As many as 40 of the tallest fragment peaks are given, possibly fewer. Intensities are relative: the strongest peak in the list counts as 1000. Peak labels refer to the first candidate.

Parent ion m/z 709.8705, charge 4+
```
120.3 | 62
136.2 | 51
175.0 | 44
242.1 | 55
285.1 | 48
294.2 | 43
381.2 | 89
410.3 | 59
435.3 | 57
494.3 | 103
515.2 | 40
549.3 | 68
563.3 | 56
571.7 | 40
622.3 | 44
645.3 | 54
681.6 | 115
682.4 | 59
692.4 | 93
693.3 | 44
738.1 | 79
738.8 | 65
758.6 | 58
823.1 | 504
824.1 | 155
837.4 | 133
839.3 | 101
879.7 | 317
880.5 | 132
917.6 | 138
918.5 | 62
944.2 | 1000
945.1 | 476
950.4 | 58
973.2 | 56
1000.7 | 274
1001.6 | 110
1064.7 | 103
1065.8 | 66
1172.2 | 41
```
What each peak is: [(294.2, "y2"), (381.2, "y3"), (494.3, "y4"), (622.3, "y5"), (837.4, "y7"), (950.4, "y8"), (823.1, "b14^2"), (879.7, "b15^2"), (944.2, "b16^2"), (1000.7, "b17^2"), (1064.7, "b18^2"), (1172.2, "b20^2"), (692.4, "y6-17"), (693.3, "y6-17 13C")]
ID: SEISELRRTMQALEIELQSQLSM[Oxidation]K, probability 0.90
Modified residues: oxidation on M23 | Elemental formula: C118H206N34O42S2 | Calculated mass: 2835.4470 Da | Mass error: +2.1 ppm | Intensity explained: 55% | Cleavages seen: 9 of 23 | Residues whose order the peaks leave open: S1-E14, M23-K24

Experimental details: The origin of the sample is Mus musculus. Conditions of this sample: strain: Swiss; material: brain synaptic membrane fraction; time: postnatal day 15. Enzymatic digestion was performed using trypsin. The peptide ions were fragmented by HCD; the mass spectrometer was Orbitrap Fusion. Fragment m/z values are accurate only to about 0.5.